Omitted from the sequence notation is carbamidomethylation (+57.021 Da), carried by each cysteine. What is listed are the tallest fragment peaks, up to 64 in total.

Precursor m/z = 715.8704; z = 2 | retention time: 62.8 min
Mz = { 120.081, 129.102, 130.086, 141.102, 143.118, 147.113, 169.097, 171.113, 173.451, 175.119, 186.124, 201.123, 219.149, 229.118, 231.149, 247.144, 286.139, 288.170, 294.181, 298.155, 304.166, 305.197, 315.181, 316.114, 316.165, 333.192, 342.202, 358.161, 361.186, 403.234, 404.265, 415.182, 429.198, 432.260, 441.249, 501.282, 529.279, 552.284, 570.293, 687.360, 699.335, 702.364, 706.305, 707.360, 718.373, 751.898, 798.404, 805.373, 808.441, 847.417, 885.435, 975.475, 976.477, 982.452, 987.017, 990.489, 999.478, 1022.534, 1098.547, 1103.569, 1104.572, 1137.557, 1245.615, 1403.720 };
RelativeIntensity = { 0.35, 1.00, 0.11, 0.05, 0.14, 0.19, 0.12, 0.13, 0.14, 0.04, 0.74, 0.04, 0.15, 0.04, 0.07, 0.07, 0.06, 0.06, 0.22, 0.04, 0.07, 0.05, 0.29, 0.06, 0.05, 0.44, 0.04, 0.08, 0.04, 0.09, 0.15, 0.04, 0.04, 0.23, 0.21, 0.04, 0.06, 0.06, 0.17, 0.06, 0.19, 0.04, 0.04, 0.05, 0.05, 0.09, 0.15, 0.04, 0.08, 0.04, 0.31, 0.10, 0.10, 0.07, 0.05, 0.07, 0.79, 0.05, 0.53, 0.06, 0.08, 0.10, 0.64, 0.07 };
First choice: GKFVNSVEEFFK (confidence 99%)
Modified residues: none
Theoretical neutral mass: 1429.7242 Da
Precursor mass error: +1.5 ppm
Explained intensity: 80%
Bond coverage: 11 of 11
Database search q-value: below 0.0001
Explained peaks: 147.11 (y1), 294.18 (y2), 441.25 (y3), 570.29 (y4), 699.34 (y5), 798.40 (y6), 885.44 (y7), 999.48 (y8), 1098.55 (y9), 1245.62 (y10), 687.36 (y11++), 186.12 (b2), 333.19 (b3), 432.26 (b4), 990.49 (b9), 1137.56 (b10), 129.10 (y1-H2O), 130.09 (y1-NH3), 552.28 (y4-H2O), 982.45 (y8-NH3), 169.10 (b2-NH3), 315.18 (b3-H2O), 316.17 (b3-NH3), 529.28 (b5-NH3), 305.20 (a3), 404.27 (a4), 707.36 (parent-NH3++), 201.12 (int. VE-CO), 219.15 (int. FV-CO), 229.12 (int. VE), 247.14 (int. FV), 358.16 (int. VEE), 361.19 (int. FVN), 120.08 (immonium F)
Probable co-eluting peptide: VAEDLIVADIKQETALEER, 3+, precursor 714.72. Ions: 171.11 (b2), 175.12 (y1), 415.18 (b4), 718.37 (y6), 847.42 (y7), 975.48 (y8), 1103.57 (y9)

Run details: The study's record names Sulfurospirillum multivorans and Sulfurospirillum cavolei NBRC 109482. Recorded for this sample: material: cells; extract: crude extract, short SDS gel cleanup. Peptides were generated by digestion with trypsin. Instrument = Orbitrap Fusion; fragmentation = HCD.